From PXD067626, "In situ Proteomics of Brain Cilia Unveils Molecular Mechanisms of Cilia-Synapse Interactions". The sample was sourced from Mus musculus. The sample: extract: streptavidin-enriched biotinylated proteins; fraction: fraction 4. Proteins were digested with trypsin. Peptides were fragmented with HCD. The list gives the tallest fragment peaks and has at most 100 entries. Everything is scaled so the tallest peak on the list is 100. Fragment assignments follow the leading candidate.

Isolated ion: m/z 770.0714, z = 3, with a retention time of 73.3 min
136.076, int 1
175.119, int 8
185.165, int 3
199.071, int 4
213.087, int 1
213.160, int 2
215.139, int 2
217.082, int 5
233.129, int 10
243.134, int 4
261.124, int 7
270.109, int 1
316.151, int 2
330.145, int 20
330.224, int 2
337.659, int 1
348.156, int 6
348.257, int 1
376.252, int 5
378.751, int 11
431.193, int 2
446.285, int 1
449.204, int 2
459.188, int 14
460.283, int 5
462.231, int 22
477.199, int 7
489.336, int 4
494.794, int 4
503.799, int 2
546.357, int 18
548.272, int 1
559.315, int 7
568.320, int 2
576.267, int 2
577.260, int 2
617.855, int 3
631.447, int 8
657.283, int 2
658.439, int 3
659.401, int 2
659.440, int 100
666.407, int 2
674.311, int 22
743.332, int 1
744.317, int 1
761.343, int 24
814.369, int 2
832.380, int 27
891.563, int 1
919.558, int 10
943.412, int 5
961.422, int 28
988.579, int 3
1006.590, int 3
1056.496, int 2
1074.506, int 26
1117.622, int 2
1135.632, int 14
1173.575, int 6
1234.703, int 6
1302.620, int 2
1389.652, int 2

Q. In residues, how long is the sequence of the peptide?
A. The peptide has 19 residues.

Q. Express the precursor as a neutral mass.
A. In daltons, 2307.192, from (m/z − 1.00728) × 3.

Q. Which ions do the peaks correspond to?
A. 659.440 -> b4, 961.422 -> y9, 832.380 -> y8, 1074.506 -> y10, 761.343 -> y7, 674.311 -> y6, 462.231 -> y4, 330.145 -> internal-PYS-H2O, 546.357 -> b3, 1135.632 -> b8, 919.558 -> b6, 233.129 -> internal-PY-CO, 631.447 -> a4, 175.119 -> y1, 261.124 -> internal-PY, 477.199 -> internal-PYSE, 1234.703 -> b9, 1173.575 -> y11, 348.156 -> internal-PYS, 376.252 -> b1, 217.082 -> internal-SE, 943.412 -> y9-H2O, 489.336 -> b2, 199.071 -> internal-SE-H2O, 243.134 -> internal-IE, 988.579 -> b7-H2O, 185.165 -> internal-VI-CO, 1006.590 -> b7, 1389.652 -> y13, 316.151 -> internal-SEV, 576.267 -> internal-PYSEV, 814.369 -> y8-H2O, 1117.622 -> b8-H2O, 657.283 -> y6-NH3, 215.139 -> internal-IE-CO, 1056.496 -> y10-H2O, 577.260 -> y5, 1302.620 -> y12, 213.160 -> internal-VI, 270.109 -> internal-PDG, 891.563 -> a6, 136.076 -> immonium Y, 213.087 -> internal-PD, 337.659 -> y6²⁺, 743.332 -> y7-H2O, 348.257 -> a1, 744.317 -> y7-NH3

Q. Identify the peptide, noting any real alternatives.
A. [+304.2071]-ALGLPYSEVIEASPDGTER
Confidence in the match: confident

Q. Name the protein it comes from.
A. Probable leucine--tRNA ligase, mitochondrial (Lars2, Q8VDC0), residues 388 to 406.

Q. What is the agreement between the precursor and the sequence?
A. Against the calculated m/z of 770.0712, the error is +0.2 ppm.